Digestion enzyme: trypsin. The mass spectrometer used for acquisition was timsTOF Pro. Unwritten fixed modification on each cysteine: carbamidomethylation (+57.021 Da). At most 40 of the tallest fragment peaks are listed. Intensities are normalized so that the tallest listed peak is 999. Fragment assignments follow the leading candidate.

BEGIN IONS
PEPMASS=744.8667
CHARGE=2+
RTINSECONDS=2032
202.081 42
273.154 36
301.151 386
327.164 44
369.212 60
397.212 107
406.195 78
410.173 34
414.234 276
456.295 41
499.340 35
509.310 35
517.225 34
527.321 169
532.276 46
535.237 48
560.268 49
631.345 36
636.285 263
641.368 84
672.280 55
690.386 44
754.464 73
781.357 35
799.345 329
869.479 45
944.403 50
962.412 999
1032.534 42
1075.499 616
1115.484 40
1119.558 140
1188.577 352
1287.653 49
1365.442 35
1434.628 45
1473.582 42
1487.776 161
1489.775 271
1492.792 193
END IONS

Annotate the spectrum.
{"y4": 406.195, "y5 +E": 535.237, "y6 +T": 636.285, "y7 +Y": 799.345, "y8 +Y": 962.412, "y9 +I": 1075.499, "y10 +L": 1188.577, "y11 +V": 1287.653, "b2 +SN": 202.081, "b3 +V": 301.151, "b4 +L": 414.234, "b5 +I": 527.321, "b6 +Y": 690.386, "y5-H2O": 517.225, "y8-H2O": 944.403, "b4-NH3": 397.212, "b5-H2O": 509.310, "a3": 273.154}

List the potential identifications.
SNVLIYYTEDGSK - 99%

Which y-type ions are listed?
y4, y5, y6, y7, y8, y9, y10 and y11.

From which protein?
Phosphoglucomutase (BKM63_01935, A0A1J7BZD9), residues 514 to 526 (shared; other genes: 1).

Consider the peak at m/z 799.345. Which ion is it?
Peak at m/z 799.345, assigned y7: the last 7 residues (YTEDGSK), charge 1+.

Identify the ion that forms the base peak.
m/z 962.412 is y8: the last 8 residues (YYTEDGSK), charge 1+.